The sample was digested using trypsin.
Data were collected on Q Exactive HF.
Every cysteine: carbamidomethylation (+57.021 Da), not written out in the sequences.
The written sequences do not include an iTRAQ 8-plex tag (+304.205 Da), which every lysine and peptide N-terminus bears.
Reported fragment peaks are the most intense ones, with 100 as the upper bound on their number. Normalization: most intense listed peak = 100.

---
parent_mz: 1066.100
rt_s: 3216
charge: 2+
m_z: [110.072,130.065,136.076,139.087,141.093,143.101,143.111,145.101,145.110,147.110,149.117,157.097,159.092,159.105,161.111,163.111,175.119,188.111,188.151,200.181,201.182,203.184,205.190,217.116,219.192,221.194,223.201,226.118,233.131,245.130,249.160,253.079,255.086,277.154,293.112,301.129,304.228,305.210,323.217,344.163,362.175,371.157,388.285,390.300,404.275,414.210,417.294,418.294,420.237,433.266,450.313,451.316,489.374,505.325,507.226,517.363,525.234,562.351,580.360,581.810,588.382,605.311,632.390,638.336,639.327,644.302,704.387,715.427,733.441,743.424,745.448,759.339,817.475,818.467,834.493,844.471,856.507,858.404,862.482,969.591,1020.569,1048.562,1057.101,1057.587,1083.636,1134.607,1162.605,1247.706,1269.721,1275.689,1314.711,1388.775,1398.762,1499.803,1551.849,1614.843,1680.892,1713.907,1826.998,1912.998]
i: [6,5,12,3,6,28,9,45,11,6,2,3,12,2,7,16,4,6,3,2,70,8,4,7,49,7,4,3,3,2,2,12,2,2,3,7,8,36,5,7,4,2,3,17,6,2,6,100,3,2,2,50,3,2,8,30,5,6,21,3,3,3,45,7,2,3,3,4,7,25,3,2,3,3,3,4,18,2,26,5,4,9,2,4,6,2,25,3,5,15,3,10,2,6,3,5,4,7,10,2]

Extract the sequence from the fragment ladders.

Since the precursor at m/z 1066.100 has charge 2+, its neutral mass is 2130.185 Da.

y-ion series, C-terminus onward, starting at 19.018 (water plus a proton):
y1 451.316: +432.298 = K(+304.21)
y2 580.360: +129.044 = E
y3 743.424: +163.064 = Y
y4 856.507: +113.083 = L/I
y5 969.591: +113.084 = L/I
y6 1083.636: +114.045 = N
y7 1269.721: +186.085 = W
y8 1398.762: +129.041 = E
y9 1499.803: +101.041 = T
y10 1614.843: +115.040 = D
y11 1713.907: +99.064 = V
Going from the last y ion to the whole peptide (MH+): 417.29 = L/I with the terminal +304.21

The b-ion series, read from the N-terminus, with a start of 1.007 (one proton):
b1 418.294: +417.287 = L/I with the terminal +304.21
b2 517.363: +99.069 = V
b3 632.390: +115.027 = D
b4 733.441: +101.051 = T
b5 862.482: +129.041 = E
b6 1048.562: +186.080 = W
b7 1162.605: +114.043 = N
b8 1275.689: +113.084 = L/I
b9 1388.775: +113.086 = L/I
b10 1551.849: +163.074 = Y
b11 1680.892: +129.043 = E
From the last b ion to the whole peptide (MH+, less water): 432.29 = K(+304.21)

For the matched peptide, IVDTEWNILYEK, the calculated mass is 2130.182 Da. The mass differences alone cannot distinguish L from I.

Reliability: 99%
Peak annotations: 418.294 (b1), 451.316 (y1), 632.390 (b3), 517.363 (b2), 862.482 (b5), 743.424 (y3), 1162.605 (b7), 580.360 (y2), 856.507 (y4), 390.300 (a1), 1275.689 (b8), 136.076 (Y immonium), 159.092 (W immonium), 1388.775 (b9), 1048.562 (b6), 733.441 (b4), 301.129 (internal WN), 1713.907 (y11), 1083.636 (y6), 1499.803 (y9), 562.351 (y2-H2O), 1269.721 (y7), 969.591 (y5), 1614.843 (y10), 844.471 (b5-H2O), 715.427 (b4-H2O), 1057.587 (parent-NH3^2), 1020.569 (a6), 1680.892 (b11), 834.493 (a5), 489.374 (a2), 1551.849 (b10), 293.112 (internal YE), 1134.607 (a7), 277.154 (internal LY), 414.210 (internal WNI), 249.160 (internal LY-CO), 1398.762 (y8), 1057.101 (parent-H2O^2)